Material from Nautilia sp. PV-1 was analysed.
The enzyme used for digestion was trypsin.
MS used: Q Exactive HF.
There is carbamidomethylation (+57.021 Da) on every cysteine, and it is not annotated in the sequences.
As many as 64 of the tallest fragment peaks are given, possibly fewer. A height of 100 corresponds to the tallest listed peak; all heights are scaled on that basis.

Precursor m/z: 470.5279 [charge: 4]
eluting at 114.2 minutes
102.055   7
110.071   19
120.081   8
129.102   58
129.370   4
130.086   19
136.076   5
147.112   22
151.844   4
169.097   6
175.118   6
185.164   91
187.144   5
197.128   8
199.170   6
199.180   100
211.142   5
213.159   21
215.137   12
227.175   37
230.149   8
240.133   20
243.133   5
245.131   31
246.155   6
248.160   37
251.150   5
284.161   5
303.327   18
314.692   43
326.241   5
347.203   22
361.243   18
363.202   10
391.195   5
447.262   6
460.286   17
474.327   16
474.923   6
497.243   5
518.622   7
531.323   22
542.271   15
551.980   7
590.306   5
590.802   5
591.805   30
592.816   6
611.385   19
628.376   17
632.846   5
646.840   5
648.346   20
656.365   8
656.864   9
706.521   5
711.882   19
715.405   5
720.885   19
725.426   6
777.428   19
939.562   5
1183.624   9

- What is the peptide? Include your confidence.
  LLVIEKDETLNHLITK
How sure: confident, 99%

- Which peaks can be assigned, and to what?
  - 102.055: imm. E
- 110.071: imm. H
- 129.102: y(1)-H2O
- 130.086: y(1)-NH3
- 147.112: y(1)
- 199.180: a(2)
- 227.175: b(2)
- 230.149: y(2)-H2O
- 248.160: y(2)
- 326.241: b(3)
- 361.243: y(3)
- 474.327: y(4)
- 518.622: y(13)^3
- 611.385: y(5)
- 656.365: y(11)^2
- 656.864: y(11)^2 isotope
- 711.882: y(12)-H2O^2
- 720.885: y(12)^2
- 725.426: y(6)
- 777.428: y(13)^2
- 939.562: y(8)
- 1183.624: y(10)

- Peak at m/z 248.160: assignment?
  Identity of m/z 248.160: y(2) - the last 2 residues (TK), charge 1+.

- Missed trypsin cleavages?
  Missed cleavages: 1; C-terminal to K6.

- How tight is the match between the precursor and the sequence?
  Taking 470.5279 as the calculated m/z, the error equals -0.1 ppm.

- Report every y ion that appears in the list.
  y1, y2, y3, y4, y5, y6, y8, y10, y11, y12 and y13.